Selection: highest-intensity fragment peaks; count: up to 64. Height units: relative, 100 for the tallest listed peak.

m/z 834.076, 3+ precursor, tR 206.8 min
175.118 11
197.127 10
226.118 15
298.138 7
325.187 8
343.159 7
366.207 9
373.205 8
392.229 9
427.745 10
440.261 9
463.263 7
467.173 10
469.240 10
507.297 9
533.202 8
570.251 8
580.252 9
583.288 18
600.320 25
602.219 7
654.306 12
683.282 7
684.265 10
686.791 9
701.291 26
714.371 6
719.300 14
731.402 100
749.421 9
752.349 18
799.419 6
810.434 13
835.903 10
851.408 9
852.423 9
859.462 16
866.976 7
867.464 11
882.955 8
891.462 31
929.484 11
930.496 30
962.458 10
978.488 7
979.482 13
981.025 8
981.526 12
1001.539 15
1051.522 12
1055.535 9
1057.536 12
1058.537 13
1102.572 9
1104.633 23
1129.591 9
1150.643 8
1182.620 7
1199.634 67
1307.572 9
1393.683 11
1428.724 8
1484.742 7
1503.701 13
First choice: MSENASVPSLGPMPTAAQPSTTGIR
How sure: confident
Alternative assignments: none in contention
PTMs: none
Chemical formula: C104H174N30O37S2
Bonds covered: 12 of 24
From protein: Histone acetyltransferase p300 (EP300, Q09472)
Protein's organism: Homo sapiens
Precursor neutral mass: 2499.206 Da
Peaks accounted for:
y1	175.118
y7	731.402
y7^2	366.207
y8	859.462
y9	930.496
y10	1001.539
y11	1102.572
y12	1199.634
y12^2	600.320
y14^2	714.371
y15	1484.742
y16^2	799.419
y18^2	891.462
b5	533.202
b7	719.300
y18-NH3^2	882.955
b6-H2O	602.219
b7-H2O	701.291
internal VP	197.127
internal QP	226.118
internal TTGI	373.205
internal PTAAQ	469.240
internal PSLGPM	583.288

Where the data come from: The sample was obtained from Homo sapiens. Sample details: strain: K562; treatment: none (nuclear proteome); extract: nuclear extract, FASP digest; method: label-free, SAX fractionation; fraction: SAX pH 11. Fragment ions were generated by HCD.